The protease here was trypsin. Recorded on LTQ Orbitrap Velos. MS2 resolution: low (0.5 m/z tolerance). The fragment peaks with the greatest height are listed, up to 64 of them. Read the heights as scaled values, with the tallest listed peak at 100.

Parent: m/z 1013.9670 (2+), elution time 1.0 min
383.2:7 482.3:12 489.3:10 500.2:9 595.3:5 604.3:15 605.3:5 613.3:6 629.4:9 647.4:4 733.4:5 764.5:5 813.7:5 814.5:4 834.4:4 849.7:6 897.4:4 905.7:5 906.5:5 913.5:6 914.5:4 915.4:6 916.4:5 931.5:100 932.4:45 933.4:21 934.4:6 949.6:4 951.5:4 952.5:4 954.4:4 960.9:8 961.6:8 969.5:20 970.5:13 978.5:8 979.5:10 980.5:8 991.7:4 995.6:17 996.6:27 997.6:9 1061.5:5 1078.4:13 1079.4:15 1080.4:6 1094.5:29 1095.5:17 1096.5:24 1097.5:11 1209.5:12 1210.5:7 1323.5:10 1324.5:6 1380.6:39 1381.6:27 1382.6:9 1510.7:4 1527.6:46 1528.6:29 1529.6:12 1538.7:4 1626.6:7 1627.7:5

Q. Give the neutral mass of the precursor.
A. 2025.919 Da, which is the difference m/z − 1.00728 multiplied by 2.

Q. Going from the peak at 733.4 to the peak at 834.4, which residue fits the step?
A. The distance between the peaks is 101.0, which fits the residue mass of threonine (T), 101.0.

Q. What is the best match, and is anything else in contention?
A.
1) ESLAVFGNDYPTEDGTGVR - confident

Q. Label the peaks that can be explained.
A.
m/z 931.5: y9
m/z 1527.6: y14
m/z 932.4: y9 13C
m/z 1380.6: y13
m/z 1528.6: y14 13C
m/z 1094.5: y10
m/z 1381.6: y13 13C
m/z 1096.5: b10
m/z 933.4: b9
m/z 1095.5: y10 13C
m/z 604.3: y6
m/z 1079.4: b10-NH3
m/z 1078.4: b10-H2O
m/z 482.3: b5-H2O
m/z 1209.5: y11
m/z 1097.5: b10 13C
m/z 1323.5: y12
m/z 489.3: y5
m/z 500.2: b5
m/z 629.4: b6-H2O
m/z 1210.5: y11 13C
m/z 1626.6: y15
m/z 383.2: b4-H2O
m/z 1324.5: y12 13C
m/z 934.4: b9 13C
m/z 913.5: y9-H2O
m/z 915.4: b9-H2O
m/z 1080.4: b10-NH3 13C
m/z 764.5: y14^2+
m/z 733.4: y7
m/z 1627.7: y15 13C
m/z 647.4: b6
m/z 834.4: y8
m/z 1538.7: b14
m/z 949.6: y18^2+

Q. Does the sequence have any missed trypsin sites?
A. There are none.

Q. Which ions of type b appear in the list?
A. b5, b6, b9, b10 and b14.

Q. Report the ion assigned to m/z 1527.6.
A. For m/z 1527.6, the assignment is y14: the last 14 residues (FGNDYPTEDGTGVR), charge 1+.

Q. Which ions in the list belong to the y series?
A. y5, y6, y7, y8, y9, y10, y11, y12, y13, y14, y15 and y18.